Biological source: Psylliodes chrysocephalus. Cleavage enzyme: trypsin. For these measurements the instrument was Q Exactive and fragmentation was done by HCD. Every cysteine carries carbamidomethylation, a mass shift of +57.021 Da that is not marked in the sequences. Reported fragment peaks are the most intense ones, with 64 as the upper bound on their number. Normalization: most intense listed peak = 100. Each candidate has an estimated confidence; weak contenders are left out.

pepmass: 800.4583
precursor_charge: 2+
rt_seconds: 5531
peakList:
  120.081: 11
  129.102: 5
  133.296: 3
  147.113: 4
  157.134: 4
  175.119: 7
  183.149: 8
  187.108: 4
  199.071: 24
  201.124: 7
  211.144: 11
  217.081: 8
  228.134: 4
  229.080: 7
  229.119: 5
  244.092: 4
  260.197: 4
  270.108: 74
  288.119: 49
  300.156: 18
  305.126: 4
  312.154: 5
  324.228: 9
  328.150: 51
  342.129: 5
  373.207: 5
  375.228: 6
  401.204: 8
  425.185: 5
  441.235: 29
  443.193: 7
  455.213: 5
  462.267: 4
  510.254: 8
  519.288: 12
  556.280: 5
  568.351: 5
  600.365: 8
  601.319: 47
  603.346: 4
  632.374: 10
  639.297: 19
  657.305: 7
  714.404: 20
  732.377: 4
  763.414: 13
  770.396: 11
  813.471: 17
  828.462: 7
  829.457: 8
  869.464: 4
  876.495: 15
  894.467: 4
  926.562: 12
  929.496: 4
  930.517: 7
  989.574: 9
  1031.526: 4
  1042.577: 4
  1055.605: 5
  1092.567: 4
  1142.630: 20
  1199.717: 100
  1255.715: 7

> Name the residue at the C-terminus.
It is arginine (R).

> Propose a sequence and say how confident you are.
* DTAIPLLLMLGSSLR, 0.99

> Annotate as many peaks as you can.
{"y1": 175.119, "int. IP-CO": 183.149, "b2-H2O": 199.071, "int. SL": 201.124, "int. IP": 211.144, "b2": 217.081, "b3-H2O": 270.108, "b3": 288.119, "int. IPL": 324.228, "y7-H2O(2+)": 373.207, "b4": 401.204, "y4": 462.267, "y5": 519.288, "int. PLLLM": 568.351, "y11(2+)": 600.365, "y6": 632.374, "y7": 763.414, "y8": 876.495, "y9": 989.574, "y11": 1199.717}

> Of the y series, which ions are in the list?
y1, y4, y5, y6, y7, y8, y9 and y11.

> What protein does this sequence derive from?
THO complex subunit 2 (PSYICH_LOCUS4757, A0A9P0CRP1), residues 428 to 442.